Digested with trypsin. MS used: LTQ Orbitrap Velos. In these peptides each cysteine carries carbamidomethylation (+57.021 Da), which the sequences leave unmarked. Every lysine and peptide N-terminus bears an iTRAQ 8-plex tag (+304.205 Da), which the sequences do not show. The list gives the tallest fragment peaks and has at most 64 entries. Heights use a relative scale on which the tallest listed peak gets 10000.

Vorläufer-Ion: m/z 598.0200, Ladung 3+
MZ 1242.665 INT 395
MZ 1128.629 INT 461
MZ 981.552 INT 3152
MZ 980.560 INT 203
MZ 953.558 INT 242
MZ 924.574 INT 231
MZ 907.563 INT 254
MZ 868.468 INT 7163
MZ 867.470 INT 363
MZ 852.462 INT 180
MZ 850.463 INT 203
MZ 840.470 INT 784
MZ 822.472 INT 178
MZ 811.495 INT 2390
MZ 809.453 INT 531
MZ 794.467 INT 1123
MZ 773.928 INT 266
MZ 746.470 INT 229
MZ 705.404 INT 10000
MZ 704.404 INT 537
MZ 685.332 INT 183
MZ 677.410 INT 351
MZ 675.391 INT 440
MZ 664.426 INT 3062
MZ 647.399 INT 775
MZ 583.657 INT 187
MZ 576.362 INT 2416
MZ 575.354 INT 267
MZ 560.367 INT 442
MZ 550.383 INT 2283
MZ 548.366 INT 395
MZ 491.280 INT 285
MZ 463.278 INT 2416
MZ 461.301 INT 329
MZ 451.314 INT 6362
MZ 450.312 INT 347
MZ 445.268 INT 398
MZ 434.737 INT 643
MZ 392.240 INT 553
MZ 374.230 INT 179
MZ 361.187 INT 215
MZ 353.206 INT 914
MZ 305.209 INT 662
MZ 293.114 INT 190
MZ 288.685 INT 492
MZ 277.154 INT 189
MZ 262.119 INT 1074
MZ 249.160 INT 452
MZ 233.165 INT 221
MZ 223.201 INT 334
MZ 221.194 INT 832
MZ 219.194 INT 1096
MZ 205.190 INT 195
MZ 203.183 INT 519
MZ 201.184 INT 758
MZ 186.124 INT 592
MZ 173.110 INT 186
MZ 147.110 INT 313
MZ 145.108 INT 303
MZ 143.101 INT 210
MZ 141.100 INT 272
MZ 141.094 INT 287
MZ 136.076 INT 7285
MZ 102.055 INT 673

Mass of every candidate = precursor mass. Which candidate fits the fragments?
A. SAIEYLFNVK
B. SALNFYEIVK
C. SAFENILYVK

Answer: A
Match counts for b and y ions: 13 for A, 6 for B and 5 for C.

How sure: 0.99
Annotation:
102.06: immonium E
136.08: immonium Y
249.16: int. YL-CO
262.12: int. FN
277.15: int. YL
293.11: int. EY
305.21: tag ion
361.19: int. FNV
392.24: b1
445.27: b2-H2O
451.31: y1
463.28: b2
548.37: a3
550.38: y2
576.36: b3
647.40: y3-NH3
664.43: y3
677.41: a4
705.40: b4
794.47: y4-NH3
811.50: y4
840.47: a5
850.46: b5-H2O
868.47: b5
907.56: y5-NH3
924.57: y5
953.56: a6
981.55: b6
1128.63: b7
1242.67: b8